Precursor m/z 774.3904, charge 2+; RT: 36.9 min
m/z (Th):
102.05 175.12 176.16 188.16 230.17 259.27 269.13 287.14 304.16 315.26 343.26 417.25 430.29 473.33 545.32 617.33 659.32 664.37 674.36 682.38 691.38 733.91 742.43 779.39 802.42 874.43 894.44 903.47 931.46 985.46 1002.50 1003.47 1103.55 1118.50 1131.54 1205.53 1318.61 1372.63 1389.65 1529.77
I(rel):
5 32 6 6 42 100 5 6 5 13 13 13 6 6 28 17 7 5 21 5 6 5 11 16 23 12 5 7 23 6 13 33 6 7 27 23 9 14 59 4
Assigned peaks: 175.12 y1 +R, 304.16 y2 +E, 417.25 y3 +I, 617.33 y5 +AE, 874.43 y7 +QE, 1003.47 y8 +E, 1118.50 y9 +D, 1205.53 y10 +S, 343.26 b1 +(+229.16)-L, 430.29 b2 +S, 545.32 b3 +D, 674.36 b4 +E, 802.42 b5 +Q, 931.46 b6 +E, 1002.50 b7 +A, 1131.54 b8 +E, 287.14 y2-NH3, 985.46 b7-NH3, 315.26 a1, 903.47 a6, 1103.55 a8, 102.05 E immonium, 230.17 tag ion
Sequence: (+229.16)-LSDEQEAEIER [99%]
PTMs: a TMT 6/10/11-plex tag on the N-terminus | Monoisotopic mass: 1546.7678 Da | Precursor mass error: -1.0 ppm | Bonds covered: 10 of 10 | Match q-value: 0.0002 | Protein match: Phosphoglucosamine mutase (glmM, O34824) | Protein's organism: Bacillus subtilis

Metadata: Species of origin: Bacillus subtilis PY79. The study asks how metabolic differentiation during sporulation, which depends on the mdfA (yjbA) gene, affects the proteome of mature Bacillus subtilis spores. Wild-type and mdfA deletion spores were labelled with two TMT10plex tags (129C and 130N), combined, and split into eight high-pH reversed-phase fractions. Conditions of this sample: strain: PY79; material: mature spores; extract: high pH reversed-phase peptide fraction; fraction: 1. Proteolysis: trypsin. Acquired on Orbitrap Fusion.